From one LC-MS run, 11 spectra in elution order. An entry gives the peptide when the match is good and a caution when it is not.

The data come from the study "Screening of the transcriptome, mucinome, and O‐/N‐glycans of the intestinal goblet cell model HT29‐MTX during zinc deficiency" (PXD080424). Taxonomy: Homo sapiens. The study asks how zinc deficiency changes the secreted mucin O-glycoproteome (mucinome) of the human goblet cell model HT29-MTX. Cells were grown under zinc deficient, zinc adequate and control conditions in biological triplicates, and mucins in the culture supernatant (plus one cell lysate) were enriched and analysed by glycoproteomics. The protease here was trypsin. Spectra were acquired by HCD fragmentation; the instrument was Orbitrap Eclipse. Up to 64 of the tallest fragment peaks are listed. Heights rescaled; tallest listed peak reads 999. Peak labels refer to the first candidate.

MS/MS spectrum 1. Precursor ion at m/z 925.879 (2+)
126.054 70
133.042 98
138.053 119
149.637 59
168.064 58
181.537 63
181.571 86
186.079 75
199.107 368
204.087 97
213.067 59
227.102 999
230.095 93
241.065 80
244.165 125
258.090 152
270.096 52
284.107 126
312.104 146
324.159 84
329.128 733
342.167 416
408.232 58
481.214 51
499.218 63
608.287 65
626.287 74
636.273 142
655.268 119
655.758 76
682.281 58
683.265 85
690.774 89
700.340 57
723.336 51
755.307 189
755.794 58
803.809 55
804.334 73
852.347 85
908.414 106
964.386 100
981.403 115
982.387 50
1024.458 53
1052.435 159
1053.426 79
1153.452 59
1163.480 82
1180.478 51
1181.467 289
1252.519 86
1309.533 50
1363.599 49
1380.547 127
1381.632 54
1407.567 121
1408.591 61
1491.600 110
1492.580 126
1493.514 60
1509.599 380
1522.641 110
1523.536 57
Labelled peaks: 342.17 = y3; 1522.64 = y14; 258.09 = b2; 329.13 = b3; 964.39 = b9; 1180.48 = b11; 1309.53 = b12; 655.27 = b12^2; 1380.55 = b13; 690.77 = b13^2; 1509.60 = b14; 755.31 = b14^2; 227.10 = y2-H2O; 324.16 = y3-H2O; 1407.57 = y13-H2O; 1491.60 = b14-H2O; 1492.58 = b14-NH3; 133.04 = a1; 230.10 = a2; 499.22 = int(PGDTQ); 636.27 = int(PGDTQH)
Rank 1: C[+57.0215]PAPGDTQHSEEAEPEP
Probability correct: 90%
Could also be: none close
Monoisotopic mass: 1849.7425 Da
Bond coverage: 7 of 16
Protein match: Mucin-5AC (MUC5AC, P98088)

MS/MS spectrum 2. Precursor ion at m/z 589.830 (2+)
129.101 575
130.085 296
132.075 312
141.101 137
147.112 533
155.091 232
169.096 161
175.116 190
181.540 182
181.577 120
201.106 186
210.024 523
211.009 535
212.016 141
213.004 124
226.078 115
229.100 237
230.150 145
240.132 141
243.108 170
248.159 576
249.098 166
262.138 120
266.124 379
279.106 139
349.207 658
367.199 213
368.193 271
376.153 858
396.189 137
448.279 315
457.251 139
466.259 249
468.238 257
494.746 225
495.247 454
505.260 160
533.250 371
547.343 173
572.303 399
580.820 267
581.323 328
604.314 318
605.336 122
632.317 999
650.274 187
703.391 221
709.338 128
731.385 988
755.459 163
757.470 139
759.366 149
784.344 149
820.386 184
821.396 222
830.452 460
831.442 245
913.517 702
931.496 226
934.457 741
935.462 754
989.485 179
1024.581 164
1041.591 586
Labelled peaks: 147.11 = y1; 248.16 = y2; 349.21 = y3; 448.28 = y4; 547.34 = y5; 1041.59 = y10; 266.12 = b2; 533.25 = b5; 632.32 = b6; 731.39 = b7; 830.45 = b8; 931.50 = b9; 466.26 = b9^2; 129.10 = y1-H2O; 130.09 = y1-NH3; 230.15 = y2-H2O; 1024.58 = y10-NH3; 249.10 = b2-NH3; 457.25 = b9-H2O^2; 604.31 = a6; 703.39 = a7; 580.82 = p-H2O^2; 581.32 = p-NH3^2; 367.20 = int(D[-18.0106]GLV); 396.19 = int(QD[-18.0106]GL)
Rank 1: HQD[-18.0106]GLVVVTTK
Probability correct: 85%
Could also be: none close
Monoisotopic mass: 1177.6455 Da
Bond coverage: 8 of 10
Protein match: Mucin-5AC (MUC5AC, P98088)

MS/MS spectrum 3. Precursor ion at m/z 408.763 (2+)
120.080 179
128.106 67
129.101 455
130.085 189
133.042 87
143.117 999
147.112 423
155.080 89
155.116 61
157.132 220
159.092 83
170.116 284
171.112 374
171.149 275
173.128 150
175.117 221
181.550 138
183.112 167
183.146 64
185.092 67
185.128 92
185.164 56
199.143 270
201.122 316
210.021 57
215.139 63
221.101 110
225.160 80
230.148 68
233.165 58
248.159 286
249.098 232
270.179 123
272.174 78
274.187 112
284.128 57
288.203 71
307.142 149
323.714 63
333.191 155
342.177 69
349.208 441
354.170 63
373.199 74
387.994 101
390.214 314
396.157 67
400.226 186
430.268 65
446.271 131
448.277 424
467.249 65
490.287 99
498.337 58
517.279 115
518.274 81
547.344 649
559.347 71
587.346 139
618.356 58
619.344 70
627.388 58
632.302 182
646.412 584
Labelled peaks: 147.11 = y1; 248.16 = y2; 349.21 = y3; 448.28 = y4; 547.34 = y5; 646.41 = y6; 323.71 = y6^2; 171.11 = b2; 270.18 = b3; 129.10 = y1-H2O; 130.09 = y1-NH3; 230.15 = y2-H2O; 430.27 = y4-H2O; 143.12 = a2; 171.15 = int(VV-CO); 173.13 = int(VT-CO); 183.11 = int(VT-H2O); 199.14 = int(VV); 201.12 = int(VT)
Rank 1: GLVVVTTK
Probability correct: 99%
Could also be: none close
Monoisotopic mass: 815.5117 Da
Bond coverage: 6 of 7
Protein match: Mucin-5AC (MUC5AC, P98088)

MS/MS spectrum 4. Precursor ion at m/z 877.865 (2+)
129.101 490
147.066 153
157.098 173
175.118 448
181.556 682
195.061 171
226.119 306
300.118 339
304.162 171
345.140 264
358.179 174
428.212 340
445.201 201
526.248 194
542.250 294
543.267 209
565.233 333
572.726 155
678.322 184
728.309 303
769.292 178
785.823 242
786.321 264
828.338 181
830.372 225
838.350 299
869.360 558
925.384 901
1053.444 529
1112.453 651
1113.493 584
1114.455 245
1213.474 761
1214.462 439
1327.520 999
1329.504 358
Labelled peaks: 175.12 = y1; 304.16 = y2; 565.23 = y4; 678.32 = y5; 838.35 = y6; 925.38 = y7; 1053.44 = y8; 1213.47 = y9; 1327.52 = y10; 728.31 = y11^2; 785.82 = y12^2; 300.12 = b3; 428.21 = b4; 542.25 = b5; 157.10 = a2; 445.20 = int(SDKN); 786.32 = y12^2+i
Rank 1: PSDKNC[+57.0215]QSC[+57.0215]LC[+57.0215]TER
Probability correct: 99%
Could also be: none close
Monoisotopic mass: 1753.7182 Da
Bond coverage: 11 of 13
Protein match: Mucin-5AC (MUC5AC, P98088)

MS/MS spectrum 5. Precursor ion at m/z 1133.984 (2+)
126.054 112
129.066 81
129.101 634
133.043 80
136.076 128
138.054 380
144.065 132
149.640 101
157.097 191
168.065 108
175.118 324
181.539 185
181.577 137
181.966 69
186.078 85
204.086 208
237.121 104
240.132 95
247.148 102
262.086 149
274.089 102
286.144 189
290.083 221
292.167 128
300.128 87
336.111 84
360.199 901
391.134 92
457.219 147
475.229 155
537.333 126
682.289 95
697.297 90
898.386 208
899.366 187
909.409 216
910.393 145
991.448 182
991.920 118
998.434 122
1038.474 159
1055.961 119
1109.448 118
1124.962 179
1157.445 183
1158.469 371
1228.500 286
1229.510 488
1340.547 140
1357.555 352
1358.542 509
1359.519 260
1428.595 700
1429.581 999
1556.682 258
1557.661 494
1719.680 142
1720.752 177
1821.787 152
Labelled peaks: 175.12 = y1; 360.20 = y3; 475.23 = y4; 899.37 = y7; 998.43 = y8; 1158.47 = y9; 1229.51 = y10; 1358.54 = y11; 1429.58 = y12; 1557.66 = y13; 1720.75 = y14; 1821.79 = y15; 157.10 = b2; 286.14 = b3; 909.41 = b8; 1038.47 = b9; 1340.55 = y11-H2O; 129.10 = a2; 1124.96 = p-H2O^2; 262.09 = int(C[+57.0215]T); 292.17 = int(YK); 133.04 = imm C(cam); 136.08 = imm Y
Rank 1: GVEC[+57.0215]TYKAEAC[+57.0215]VC[+57.0215]TYN[+0.9840]GQR
Probability correct: 98%
Could also be: none close
Monoisotopic mass: 2265.9453 Da
Bond coverage: 14 of 18
Protein match: Mucin-5AC (MUC5AC, P98088)

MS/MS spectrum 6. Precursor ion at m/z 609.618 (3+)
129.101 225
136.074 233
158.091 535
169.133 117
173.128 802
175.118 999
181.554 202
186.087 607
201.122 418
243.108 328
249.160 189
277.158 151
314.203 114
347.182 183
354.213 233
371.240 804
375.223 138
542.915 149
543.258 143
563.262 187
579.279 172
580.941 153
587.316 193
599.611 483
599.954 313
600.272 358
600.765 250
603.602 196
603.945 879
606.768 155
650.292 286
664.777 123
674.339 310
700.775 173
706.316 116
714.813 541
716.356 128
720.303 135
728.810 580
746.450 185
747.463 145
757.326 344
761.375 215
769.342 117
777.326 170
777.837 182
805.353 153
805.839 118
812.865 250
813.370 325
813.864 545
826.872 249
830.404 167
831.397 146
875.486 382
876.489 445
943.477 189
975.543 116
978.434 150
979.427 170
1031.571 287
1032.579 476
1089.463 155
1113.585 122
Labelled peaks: none made
Rank 1: not identified

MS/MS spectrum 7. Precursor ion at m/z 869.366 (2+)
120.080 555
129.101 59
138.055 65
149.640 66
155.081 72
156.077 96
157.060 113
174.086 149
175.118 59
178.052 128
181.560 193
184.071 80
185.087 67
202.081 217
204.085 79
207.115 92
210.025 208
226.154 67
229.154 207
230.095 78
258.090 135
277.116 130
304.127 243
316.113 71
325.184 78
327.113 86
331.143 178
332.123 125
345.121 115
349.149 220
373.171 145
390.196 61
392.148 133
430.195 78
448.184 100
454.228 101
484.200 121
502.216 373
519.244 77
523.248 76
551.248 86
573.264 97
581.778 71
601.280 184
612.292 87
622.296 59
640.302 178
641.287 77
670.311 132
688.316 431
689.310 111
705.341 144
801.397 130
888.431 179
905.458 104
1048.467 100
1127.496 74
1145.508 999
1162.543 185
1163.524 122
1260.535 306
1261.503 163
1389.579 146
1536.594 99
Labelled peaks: none made
Rank 1: unassigned

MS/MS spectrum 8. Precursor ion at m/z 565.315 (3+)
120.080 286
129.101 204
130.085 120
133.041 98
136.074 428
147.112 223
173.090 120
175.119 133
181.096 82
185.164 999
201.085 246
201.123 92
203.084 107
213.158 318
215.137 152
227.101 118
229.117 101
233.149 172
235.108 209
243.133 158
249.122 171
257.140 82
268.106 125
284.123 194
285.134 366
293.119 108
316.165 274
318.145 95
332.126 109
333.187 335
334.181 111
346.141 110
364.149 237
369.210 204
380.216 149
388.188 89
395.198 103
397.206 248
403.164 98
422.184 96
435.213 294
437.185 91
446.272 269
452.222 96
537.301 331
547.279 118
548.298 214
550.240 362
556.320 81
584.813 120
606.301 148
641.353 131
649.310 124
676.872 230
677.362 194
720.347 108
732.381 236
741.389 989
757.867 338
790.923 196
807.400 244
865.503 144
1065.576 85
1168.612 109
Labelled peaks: 147.11 = y1; 1168.61 = y10; 584.81 = y10^2; 641.35 = y11^2; 676.87 = y12^2; 741.39 = y13^2; 790.92 = y14^2; 213.16 = b2; 129.10 = y1-H2O; 130.09 = y1-NH3; 732.38 = y13-H2O^2; 185.16 = a2
Rank 1: LVEALCAEHQINLIK
Probability correct: 90%
Could also be: none close
Monoisotopic mass: 1692.9233 Da
Bond coverage: 6 of 14
Protein match: Small ribosomal subunit protein eS12 (RPS12, P25398)

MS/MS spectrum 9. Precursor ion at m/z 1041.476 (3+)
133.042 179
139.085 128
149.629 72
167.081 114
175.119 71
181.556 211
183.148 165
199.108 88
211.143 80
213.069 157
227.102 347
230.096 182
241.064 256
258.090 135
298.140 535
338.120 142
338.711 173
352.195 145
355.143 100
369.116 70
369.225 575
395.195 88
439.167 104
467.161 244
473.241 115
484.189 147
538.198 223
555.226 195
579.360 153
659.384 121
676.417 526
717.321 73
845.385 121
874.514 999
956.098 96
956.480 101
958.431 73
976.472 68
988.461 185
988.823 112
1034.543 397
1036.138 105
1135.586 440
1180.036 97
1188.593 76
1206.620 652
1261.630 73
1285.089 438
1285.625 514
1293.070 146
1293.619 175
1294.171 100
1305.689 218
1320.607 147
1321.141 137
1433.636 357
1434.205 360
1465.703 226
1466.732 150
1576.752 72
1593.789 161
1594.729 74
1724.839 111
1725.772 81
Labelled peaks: 175.12 = y1; 369.23 = y3; 579.36 = y5; 676.42 = y6; 338.71 = y6^2; 874.51 = y8; 1034.54 = y9; 1135.59 = y10; 1206.62 = y11; 1305.69 = y12; 1593.79 = y14; 1724.84 = y15; 1180.04 = y20^2; 241.06 = b2; 338.12 = b3; 467.16 = b4; 538.20 = b5; 352.20 = y3-NH3; 659.38 = y6-NH3; 1576.75 = y14-NH3; 213.07 = a2; 439.17 = a4; 183.15 = int(PL-CO); 199.11 = int(PT); 211.14 = int(PL); 227.10 = int(PE); 230.10 = int(C[+57.0215]P-CO); 258.09 = int(C[+57.0215]P); 298.14 = int(PEA); 395.20 = int(PPEA); 133.04 = imm C(cam)
Rank 1: C[+39.9949]PPEAP[+15.9949]IFDEDKMQC[+57.0215]VATC[+57.0215]PTPPLPPR
Probability correct: 40%
Could also be: C[+39.9949]PPEAPIFDEDKM[+15.9949]QC[+57.0215]VATC[+57.0215]PTPPLPPR 30%
These differ only in where the modification sits.

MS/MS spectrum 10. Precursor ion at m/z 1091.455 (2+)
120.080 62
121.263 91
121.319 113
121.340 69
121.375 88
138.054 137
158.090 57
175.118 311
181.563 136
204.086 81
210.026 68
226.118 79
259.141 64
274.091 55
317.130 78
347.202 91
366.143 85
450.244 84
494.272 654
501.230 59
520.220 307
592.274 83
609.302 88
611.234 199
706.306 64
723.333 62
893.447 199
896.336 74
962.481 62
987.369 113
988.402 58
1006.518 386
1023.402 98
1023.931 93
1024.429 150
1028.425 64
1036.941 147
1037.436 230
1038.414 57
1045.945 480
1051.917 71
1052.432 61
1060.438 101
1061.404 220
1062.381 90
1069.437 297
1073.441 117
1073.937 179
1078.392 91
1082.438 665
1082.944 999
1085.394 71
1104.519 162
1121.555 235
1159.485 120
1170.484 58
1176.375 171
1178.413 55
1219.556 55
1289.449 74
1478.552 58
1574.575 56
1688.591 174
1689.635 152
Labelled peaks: 175.12 = y1; 347.20 = y3; 494.27 = y4; 609.30 = y5; 723.33 = y6; 893.45 = y8; 1006.52 = y9; 1159.49 = y10; 317.13 = b3; 1023.40 = b9; 1176.38 = b10; 1289.45 = b11; 158.09 = y1-NH3; 259.14 = y2-NH3; 592.27 = y5-NH3; 706.31 = y6-NH3; 1082.44 = p-H2O^2; 1082.94 = p-NH3^2; 120.08 = imm F
Rank 1: VC[+57.0215]GLC[+57.0215]GNFDDIAVNDFATR with a calcium ion in place of two protons (+37.947 Da); the site is not settled
Probability correct: 90%
Could also be: none close
Protein match: Mucin-5AC (MUC5AC, P98088)

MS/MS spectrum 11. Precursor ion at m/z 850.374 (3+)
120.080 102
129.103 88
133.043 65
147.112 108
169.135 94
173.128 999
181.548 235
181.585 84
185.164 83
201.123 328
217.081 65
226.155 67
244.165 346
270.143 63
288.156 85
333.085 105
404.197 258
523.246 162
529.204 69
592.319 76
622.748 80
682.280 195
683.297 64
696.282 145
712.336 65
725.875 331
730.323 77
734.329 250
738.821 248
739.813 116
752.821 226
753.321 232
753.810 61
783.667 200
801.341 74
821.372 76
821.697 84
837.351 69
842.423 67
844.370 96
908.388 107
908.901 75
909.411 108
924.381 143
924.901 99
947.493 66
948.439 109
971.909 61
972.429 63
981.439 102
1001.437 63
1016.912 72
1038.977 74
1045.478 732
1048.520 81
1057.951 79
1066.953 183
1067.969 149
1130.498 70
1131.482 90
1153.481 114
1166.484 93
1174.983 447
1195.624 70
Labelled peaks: 147.11 = y1; 244.17 = y2; 404.20 = y3; 734.33 = y6; 948.44 = y8; 1045.48 = y9; 523.25 = y9^2; 1066.95 = y19^2; 1131.48 = y20^2; 1174.98 = y21^2; 783.67 = y21^3; 201.12 = b2; 288.16 = b3; 129.10 = y1-H2O; 226.16 = y2-H2O; 1057.95 = y19-H2O^2; 1166.48 = y21-NH3^2; 270.14 = b3-H2O; 173.13 = a2; 844.37 = p-H2O^3; 217.08 = int(SE); 333.09 = int(DGC[+57.0215]); 529.20 = int(PVDGC[+57.0215]); 120.08 = imm F; 133.04 = imm C(cam)
Rank 1: SLSEGDITC[+57.0215]SVGFIPVDGC[+57.0215]IC[+57.0215]PK plus a calcium ion in place of two protons (+37.947 Da), site not determined
Probability correct: 40%
Could also be: none close